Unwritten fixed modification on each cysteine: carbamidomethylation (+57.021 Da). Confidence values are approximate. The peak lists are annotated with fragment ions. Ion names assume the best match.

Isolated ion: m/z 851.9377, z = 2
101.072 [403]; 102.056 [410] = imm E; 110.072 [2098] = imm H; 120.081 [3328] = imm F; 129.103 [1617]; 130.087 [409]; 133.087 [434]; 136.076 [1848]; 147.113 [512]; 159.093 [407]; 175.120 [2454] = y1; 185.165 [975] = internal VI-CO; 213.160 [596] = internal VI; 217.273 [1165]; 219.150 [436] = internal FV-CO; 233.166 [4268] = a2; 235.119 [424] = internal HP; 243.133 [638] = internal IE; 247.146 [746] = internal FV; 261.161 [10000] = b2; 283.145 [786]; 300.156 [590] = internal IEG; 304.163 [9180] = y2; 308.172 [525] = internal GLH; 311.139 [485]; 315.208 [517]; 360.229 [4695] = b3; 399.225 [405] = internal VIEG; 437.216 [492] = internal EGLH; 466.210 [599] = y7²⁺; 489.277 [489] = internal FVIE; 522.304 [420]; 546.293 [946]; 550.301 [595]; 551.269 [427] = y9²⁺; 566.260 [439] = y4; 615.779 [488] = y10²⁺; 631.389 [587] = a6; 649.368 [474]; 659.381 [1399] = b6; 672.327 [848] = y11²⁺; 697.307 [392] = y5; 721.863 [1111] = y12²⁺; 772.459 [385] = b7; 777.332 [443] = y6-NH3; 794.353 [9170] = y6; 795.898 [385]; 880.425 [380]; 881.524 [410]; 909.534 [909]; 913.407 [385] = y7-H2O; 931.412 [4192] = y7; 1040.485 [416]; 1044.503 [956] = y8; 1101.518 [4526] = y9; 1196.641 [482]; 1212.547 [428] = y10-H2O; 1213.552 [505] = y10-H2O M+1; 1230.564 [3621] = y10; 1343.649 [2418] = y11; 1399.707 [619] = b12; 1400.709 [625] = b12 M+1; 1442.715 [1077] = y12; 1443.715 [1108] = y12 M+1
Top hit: IFVIEGLHPMFDER, confident, 99%
Chemical formula: C79H119N19O21S
Monoisotopic mass: 1701.8549 Da
Precursor error: +3.5 ppm
Intensity explained: 85%
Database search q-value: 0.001
Observed mass: 1701.861 Da
Order not shown by the fragments: I1-F2, F11-D12

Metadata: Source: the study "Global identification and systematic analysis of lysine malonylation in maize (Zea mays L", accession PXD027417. Sample organism: Zea mays. Conditions of this sample: strain: Qingnong-11; material: young leaves; time: four-leaf stage; setting: greenhouse, 25 °C; extract: anti-malonyllysine antibody enrichment of tryptic peptides. Proteins were proteolysed with trypsin. For these measurements the instrument was Q Exactive Plus and fragmentation was done by HCD.